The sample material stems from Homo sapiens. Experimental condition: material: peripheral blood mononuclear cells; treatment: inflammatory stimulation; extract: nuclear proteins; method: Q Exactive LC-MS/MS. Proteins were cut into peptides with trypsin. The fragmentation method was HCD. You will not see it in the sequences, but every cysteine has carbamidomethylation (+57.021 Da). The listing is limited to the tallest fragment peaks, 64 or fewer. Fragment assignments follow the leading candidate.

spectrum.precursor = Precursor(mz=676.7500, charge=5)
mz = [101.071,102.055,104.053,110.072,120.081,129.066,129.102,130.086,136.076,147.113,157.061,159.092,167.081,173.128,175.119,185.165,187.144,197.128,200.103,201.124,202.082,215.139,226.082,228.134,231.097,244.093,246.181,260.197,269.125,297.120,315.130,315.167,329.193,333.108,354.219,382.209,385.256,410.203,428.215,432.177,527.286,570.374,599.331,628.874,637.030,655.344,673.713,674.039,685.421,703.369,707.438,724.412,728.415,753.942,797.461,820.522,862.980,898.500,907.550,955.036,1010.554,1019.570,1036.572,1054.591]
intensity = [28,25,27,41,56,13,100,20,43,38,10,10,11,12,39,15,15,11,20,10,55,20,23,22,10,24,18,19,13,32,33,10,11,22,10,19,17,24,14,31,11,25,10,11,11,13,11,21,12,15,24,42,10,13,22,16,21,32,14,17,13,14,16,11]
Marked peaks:
101.07: Q immonium
102.06: a1
104.05: M immonium
110.07: H immonium
175.12: y1
200.10: internal-QA
226.08: b2-H2O
228.13: internal-VQ
244.09: b2
297.12: b3-H2O
315.13: b3
354.22: y6²⁺
385.26: y3
410.20: b4-H2O
428.22: b4
527.29: b5
570.37: y5
599.33: y16³⁺
628.87: y11²⁺
637.03: y17³⁺
655.34: b6
685.42: y12²⁺
707.44: y6
753.94: y13²⁺
797.46: y14²⁺
820.52: y7
862.98: y15²⁺
898.50: y16²⁺
955.04: y17²⁺
1010.55: y18-NH3²⁺
1054.59: y19²⁺
Candidates:
1. ENALVQMADGNQAQLAMSHLNGHKLHGKPIR selected as M+1, 50%
2. ENALVQMADGN(deam)QAQLAMSHLNGHKLHGKPIR, 20%
3. ENALVQMADGNQ(deam)AQLAMSHLNGHKLHGKPIR, 15%
From protein: Polypyrimidine tract-binding protein 1 (PTBP1, P26599); Location: 401-431